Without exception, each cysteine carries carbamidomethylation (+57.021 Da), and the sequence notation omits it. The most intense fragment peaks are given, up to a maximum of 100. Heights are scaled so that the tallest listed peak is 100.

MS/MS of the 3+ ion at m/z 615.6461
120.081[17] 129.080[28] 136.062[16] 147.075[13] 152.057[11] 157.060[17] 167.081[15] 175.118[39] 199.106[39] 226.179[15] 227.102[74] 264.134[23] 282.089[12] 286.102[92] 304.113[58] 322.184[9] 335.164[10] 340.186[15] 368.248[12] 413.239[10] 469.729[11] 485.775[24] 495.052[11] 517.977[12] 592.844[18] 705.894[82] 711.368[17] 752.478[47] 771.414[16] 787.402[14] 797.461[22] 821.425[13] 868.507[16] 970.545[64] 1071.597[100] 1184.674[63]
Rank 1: SSEMPELTSMHTLLLR
Confidence: 0.90
Modifications: none
Formula: C78H133N21O26S2
Error: -0.4 ppm
Bonds covered: 7 of 15
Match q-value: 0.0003
Observed mass: 1843.916 Da
Matched peaks:
147.075 → a2
157.060 → b2-H2O
175.118 → y1
199.106 → int PE-CO
227.102 → int PE
286.102 → b3-H2O
304.113 → b3
340.186 → int PEL
485.775 → y8(2+)
592.844 → y10(2+)
705.894 → y12(2+)
752.478 → y6
771.414 → y13(2+)
970.545 → y8
1071.597 → y9
1184.674 → y10

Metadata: Taxon: Homo sapiens. Conditions of this sample: material: cancer cell line. The protease here was trypsin. Analysis was carried out on Q Exactive Plus.